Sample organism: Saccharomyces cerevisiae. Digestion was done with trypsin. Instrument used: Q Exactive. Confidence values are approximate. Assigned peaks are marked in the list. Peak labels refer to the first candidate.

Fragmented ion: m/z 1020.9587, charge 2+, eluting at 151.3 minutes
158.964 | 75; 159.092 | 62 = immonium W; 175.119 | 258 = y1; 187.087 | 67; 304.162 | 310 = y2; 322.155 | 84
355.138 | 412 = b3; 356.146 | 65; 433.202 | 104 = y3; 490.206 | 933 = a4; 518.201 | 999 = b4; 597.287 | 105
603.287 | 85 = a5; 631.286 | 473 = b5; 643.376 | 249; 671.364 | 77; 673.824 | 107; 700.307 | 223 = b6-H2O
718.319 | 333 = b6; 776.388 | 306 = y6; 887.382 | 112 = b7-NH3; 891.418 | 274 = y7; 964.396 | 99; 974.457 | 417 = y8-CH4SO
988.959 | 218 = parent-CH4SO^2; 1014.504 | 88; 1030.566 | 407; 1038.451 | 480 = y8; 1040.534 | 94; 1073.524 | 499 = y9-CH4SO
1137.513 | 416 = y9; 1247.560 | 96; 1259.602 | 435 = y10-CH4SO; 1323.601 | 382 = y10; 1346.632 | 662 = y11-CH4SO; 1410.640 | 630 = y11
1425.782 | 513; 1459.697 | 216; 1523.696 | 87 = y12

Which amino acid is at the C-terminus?
That is arginine (R).

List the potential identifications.
(-17.03)-QGWYLSWVM(+15.99)DTNKEER (99%)

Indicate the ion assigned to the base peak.
For m/z 518.201, the assignment is b4: the first 4 residues (QGWY), charge 1+.

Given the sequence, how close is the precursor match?
Calculated m/z 1020.9596 implies an error of -0.9 ppm.

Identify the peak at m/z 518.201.
The identity of the m/z 518.201 peak is b4: the first 4 residues (QGWY), charge 1+.

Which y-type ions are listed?
y1, y2, y3, y6, y7, y8, y9, y10, y11 and y12.